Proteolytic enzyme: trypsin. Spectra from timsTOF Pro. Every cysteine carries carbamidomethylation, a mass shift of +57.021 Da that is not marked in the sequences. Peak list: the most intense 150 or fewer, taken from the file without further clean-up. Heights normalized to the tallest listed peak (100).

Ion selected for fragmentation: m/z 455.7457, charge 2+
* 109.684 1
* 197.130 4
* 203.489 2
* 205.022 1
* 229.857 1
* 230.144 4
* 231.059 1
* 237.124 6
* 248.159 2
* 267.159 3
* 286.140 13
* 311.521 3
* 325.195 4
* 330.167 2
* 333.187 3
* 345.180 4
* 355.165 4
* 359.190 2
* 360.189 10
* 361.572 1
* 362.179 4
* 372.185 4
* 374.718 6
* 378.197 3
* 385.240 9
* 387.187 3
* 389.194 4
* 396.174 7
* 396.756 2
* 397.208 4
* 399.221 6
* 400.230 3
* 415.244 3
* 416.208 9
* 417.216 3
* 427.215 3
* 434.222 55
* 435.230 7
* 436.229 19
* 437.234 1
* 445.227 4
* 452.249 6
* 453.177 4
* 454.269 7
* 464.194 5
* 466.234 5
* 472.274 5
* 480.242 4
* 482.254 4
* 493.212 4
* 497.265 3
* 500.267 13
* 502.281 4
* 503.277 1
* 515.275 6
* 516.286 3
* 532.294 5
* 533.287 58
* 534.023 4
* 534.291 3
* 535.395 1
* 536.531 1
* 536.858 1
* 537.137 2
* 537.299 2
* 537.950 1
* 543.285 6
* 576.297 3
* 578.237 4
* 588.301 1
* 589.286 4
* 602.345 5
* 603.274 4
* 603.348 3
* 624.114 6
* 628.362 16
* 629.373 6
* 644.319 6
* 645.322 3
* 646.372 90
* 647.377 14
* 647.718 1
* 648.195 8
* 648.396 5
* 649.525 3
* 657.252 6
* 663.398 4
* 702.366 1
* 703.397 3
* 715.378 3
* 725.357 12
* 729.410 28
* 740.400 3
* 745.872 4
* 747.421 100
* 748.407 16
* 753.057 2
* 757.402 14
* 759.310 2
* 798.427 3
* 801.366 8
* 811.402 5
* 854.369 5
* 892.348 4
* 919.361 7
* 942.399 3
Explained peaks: 248.159 -> y2 +TK | 434.222 -> y4 +AD | 533.287 -> y5 +V | 646.372 -> y6 +L | 747.421 -> y7 +T | 378.197 -> b3 +YTL | 416.208 -> y4-H2O | 515.275 -> y5-H2O | 628.362 -> y6-H2O | 729.410 -> y7-H2O | 360.189 -> b3-H2O | 237.124 -> a2 | 286.140 -> internal VAD | 385.240 -> internal TLVA | 387.187 -> internal VADT | 399.221 -> internal LVAD | 534.291 -> y5 13C | 647.377 -> y6 13C
Proposed sequence: YTLVADTK
Conf.: very high
Modified residues: none
Elemental formula: C41H67N9O14
Monoisotopic mass: 909.4807 Da
Mass error: -4.3 ppm
Matched intensity: 54%
Backbone bonds with an ion: 5 of 7
Observed mass: 909.477 Da